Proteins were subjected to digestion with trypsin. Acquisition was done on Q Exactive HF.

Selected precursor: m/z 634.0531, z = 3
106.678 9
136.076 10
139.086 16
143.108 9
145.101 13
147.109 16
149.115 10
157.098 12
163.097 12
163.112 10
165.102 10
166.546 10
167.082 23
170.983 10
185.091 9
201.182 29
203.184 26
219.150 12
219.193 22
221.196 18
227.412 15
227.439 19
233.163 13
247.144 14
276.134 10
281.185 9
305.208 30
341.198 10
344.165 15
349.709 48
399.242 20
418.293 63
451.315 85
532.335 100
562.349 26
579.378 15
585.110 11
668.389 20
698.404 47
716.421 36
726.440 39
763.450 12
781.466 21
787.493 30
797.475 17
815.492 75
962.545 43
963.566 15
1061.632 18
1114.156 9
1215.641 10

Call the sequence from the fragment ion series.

The precursor ion at m/z 634.0531 carries charge 3+, so its neutral mass is 1899.137 Da.

y series | from C-terminus | start H2O + H+ (19.018):
y1 451.315: +432.297 = K(+304.21)
y2 579.378: +128.063 = Q
y3 726.440: +147.062 = F
How far from the last y ion to MH+? 1173.70 = residues not identified by this step

Series: b; read from: N-terminus; start: a proton (1.007):
b1 418.293: +417.286 = L/I with the terminal +304.21
b2 532.335: +114.042 = N
b4 716.421: +184.086 = perhaps P + S (order unknown)
b5 815.492: +99.071 = V
b6 962.545: +147.053 = F
b7 1061.632: +99.087 = V

Joining the ladders at b 1061.632 and y 726.440: 113.08 = L/I

These singly charged ions give only part of the sequence: (itraq8)-LN<184.086>VFVLFQK(itraq8). Leu and Ile weigh the same, so both are written L.

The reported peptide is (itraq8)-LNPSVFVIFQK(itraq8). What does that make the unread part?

184.086: PS, 184.085 by calculation
Whole peptide: calculated 1899.144 Da, measured 1899.137.

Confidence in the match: 0.99
Peak assignments: b2 (532.335), y1 (451.315), b5 (815.492), b1 (418.293), b4-H2O (698.404), b6 (962.545), y3 (726.440), b4 (716.421), a5 (787.493), y2-NH3 (562.349), internal-PS-H2O (167.082), b7 (1061.632), b5-H2O (797.475), y2 (579.378), internal-VF (247.144), internal-VF-CO (219.150), internal-PS-CO (157.098), internal-FQ (276.134), internal-PS (185.091)